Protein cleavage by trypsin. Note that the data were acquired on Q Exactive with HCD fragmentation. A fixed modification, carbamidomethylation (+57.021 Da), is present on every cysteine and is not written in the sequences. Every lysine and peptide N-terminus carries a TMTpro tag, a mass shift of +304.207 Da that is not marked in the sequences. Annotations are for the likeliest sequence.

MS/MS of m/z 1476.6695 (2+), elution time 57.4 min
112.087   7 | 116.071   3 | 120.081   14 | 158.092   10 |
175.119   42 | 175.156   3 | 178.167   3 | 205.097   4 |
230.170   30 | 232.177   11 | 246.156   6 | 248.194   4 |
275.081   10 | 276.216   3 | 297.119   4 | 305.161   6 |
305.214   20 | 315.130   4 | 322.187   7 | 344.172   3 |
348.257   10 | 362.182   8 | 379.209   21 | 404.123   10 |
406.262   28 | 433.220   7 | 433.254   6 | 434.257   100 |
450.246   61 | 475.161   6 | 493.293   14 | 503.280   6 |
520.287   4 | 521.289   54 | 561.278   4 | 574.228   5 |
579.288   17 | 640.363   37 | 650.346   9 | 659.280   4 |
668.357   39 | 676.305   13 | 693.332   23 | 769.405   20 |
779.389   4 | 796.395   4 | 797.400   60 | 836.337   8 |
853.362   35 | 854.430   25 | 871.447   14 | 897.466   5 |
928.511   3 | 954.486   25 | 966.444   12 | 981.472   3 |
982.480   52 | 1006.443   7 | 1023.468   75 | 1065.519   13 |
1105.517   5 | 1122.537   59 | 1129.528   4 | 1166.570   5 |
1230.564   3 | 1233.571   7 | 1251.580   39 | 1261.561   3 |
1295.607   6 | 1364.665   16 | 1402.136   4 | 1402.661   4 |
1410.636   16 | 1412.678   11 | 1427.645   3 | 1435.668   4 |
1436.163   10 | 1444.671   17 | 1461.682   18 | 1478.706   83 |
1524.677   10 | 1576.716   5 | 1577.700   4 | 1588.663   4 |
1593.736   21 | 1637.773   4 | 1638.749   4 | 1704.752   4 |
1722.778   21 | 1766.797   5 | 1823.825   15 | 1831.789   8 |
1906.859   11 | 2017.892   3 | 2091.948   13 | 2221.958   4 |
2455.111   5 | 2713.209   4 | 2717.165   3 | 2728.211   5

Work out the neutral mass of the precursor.
With 1.00728 as the proton mass, (m/z − 1.00728) × 2 = 2951.324 Da.

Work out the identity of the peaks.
[(175.119, "y1+ +R"), (322.187, "y2+ +F"), (379.209, "y3+ +G"), (450.246, "y4+ +A"), (579.288, "y5+ +E"), (693.332, "y6+ +N"), (853.362, "y7+ +C"), (966.444, "y8+ +I"), (1023.468, "y9+ +G"), (1122.537, "y10+ +V"), (1251.580, "y11+ +E"), (1364.665, "y12+ +I"), (1478.706, "y13+ +N"), (1593.736, "y14+ +D"), (1722.778, "y15+ +E"), (1823.825, "y16+ +T"), (434.257, "b1+ +E"), (521.289, "b2+ +S"), (668.357, "b3+ +F"), (797.400, "b4+ +E"), (854.430, "b5+ +G"), (982.480, "b6+ +Q"), (1230.564, "b8+ +M(ox)T"), (1588.663, "b11+ +EDN"), (158.092, "y1-NH3+"), (305.161, "y2-NH3+"), (362.182, "y3-NH3+"), (433.220, "y4-NH3+"), (561.278, "y5-H2O+"), (676.305, "y6-NH3+"), (836.337, "y7-NH3+"), (1006.443, "y9-NH3+"), (1105.517, "y10-NH3+"), (1233.571, "y11-H2O+"), (1461.682, "y13-NH3+"), (1576.716, "y14-NH3+"), (1704.752, "y15-H2O+"), (1906.859, "y17-CH4SO+"), (2091.948, "y19-CH4SO+"), (503.280, "b2-H2O+"), (650.346, "b3-H2O+"), (779.389, "b4-H2O+"), (1065.519, "b7-CH4SO+"), (1166.570, "b8-CH4SO+"), (1295.607, "b9-CH4SO+"), (1410.636, "b10-CH4SO+"), (1524.677, "b11-CH4SO+"), (1766.797, "b13-CH4SO+"), (406.262, "a1+"), (493.293, "a2+"), (640.363, "a3+"), (769.405, "a4+"), (954.486, "a6+"), (1444.671, "precursor-CH4SO++"), (205.097, "int(GF)"), (275.081, "int(CN)"), (297.119, "int(EGQ-H2O)"), (315.130, "int(EGQ)"), (404.123, "int(CNE)"), (475.161, "int(CNEA)"), (112.087, "imm. R-NH3"), (120.081, "imm. F"), (305.214, "cleaved tag")]

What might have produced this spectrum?
ESFEGQM(ox)TEDNIEVGICNEAGFR
Chance of being right: 99%